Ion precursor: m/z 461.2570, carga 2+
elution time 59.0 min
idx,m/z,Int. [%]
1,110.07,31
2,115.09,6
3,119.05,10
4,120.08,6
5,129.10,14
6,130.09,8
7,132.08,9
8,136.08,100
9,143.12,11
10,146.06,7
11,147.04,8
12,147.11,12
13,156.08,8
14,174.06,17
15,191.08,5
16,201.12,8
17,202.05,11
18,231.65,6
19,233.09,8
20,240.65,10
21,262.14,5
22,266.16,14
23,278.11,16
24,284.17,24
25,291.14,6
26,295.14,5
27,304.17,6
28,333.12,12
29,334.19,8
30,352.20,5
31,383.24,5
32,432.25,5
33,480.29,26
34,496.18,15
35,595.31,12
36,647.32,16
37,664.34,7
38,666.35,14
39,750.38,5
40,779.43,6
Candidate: AALAYGLDK (confidence 50%); AAIAYGLDK (confidence 50%)
Measured neutral mass: 920.499 Da
Labelled peaks, taking the likeliest candidate:
115.09: a2
129.10: y1-H2O
130.09: y1-NH3
136.08: imm(Y)
147.11: y1
262.14: y2
432.25: y4
595.31: y5
666.35: y6
779.43: y7

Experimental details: Proteolytic enzyme: trypsin. Frag. method: HCD.